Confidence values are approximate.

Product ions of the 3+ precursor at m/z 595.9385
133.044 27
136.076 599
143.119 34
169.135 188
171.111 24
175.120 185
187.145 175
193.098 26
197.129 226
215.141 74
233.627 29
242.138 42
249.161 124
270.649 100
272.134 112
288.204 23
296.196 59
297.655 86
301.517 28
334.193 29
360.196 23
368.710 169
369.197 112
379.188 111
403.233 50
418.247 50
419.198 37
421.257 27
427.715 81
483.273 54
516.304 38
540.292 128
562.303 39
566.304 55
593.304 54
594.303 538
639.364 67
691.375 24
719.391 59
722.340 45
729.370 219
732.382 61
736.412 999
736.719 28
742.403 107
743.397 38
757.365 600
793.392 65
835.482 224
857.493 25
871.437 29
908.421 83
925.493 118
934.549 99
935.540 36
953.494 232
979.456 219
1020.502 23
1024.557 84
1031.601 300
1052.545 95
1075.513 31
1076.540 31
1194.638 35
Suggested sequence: YIGGC(+57.02)C(+57.02)GFEPYH(+57.02)IR (less likely)
Precursor neutral mass: 1784.794 Da
Peak identities: 133.044: imm C(cam); 136.076: imm Y; 175.120: y1; 249.161: a2; 288.204: y2; 427.715: y6-NH3++; 742.403: y5; 871.437: y6

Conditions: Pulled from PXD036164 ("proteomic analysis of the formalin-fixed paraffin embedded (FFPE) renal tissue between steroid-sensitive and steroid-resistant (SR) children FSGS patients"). Source species: Homo sapiens. Conditions of this sample: material: kidney biopsy, formalin-fixed paraffin-embedded; clinical group: focal segmental glomerulosclerosis (children). Protease for the digest: trypsin. Note that the data were acquired on Q Exactive HF with HCD fragmentation.